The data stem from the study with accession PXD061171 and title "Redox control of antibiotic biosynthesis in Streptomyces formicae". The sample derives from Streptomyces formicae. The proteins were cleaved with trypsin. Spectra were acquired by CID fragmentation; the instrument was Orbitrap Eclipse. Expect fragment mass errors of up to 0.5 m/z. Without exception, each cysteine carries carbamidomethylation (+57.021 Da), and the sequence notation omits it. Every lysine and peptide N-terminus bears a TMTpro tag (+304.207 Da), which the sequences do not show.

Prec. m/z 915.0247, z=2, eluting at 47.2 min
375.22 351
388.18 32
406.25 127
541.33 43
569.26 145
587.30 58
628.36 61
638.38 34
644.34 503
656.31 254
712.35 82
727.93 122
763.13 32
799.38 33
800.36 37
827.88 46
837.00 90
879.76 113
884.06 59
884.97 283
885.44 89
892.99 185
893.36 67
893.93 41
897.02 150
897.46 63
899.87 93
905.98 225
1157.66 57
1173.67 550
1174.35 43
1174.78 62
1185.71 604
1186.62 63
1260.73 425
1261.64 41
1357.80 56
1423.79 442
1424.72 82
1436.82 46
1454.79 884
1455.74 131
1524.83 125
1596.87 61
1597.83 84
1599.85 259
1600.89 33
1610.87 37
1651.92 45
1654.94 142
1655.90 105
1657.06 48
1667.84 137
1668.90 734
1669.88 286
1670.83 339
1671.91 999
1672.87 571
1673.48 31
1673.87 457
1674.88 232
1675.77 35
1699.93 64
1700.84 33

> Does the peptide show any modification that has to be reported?
None.

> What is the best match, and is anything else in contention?
TYSPKPGDVTR [99%]

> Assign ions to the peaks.
mz,ion
375.22,y3
406.25,b1
541.33,a2
569.26,b2
587.30,y8(2+)
628.36,a3
638.38,b3-18
644.34,y6
656.31,b3
712.35,y10(2+)
727.93,b8(2+)
905.98,prec-18(2+)
1157.66,a5
1173.67,y8
1185.71,b5
1186.62,b5+i
1260.73,y9
1261.64,y9+i
1423.79,y10
1424.72,y10+i
1436.82,b8-18
1454.79,b8
1455.74,b8+i
1654.94,b10
1655.90,b10+i

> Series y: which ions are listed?
y3, y6, y8, y9 and y10.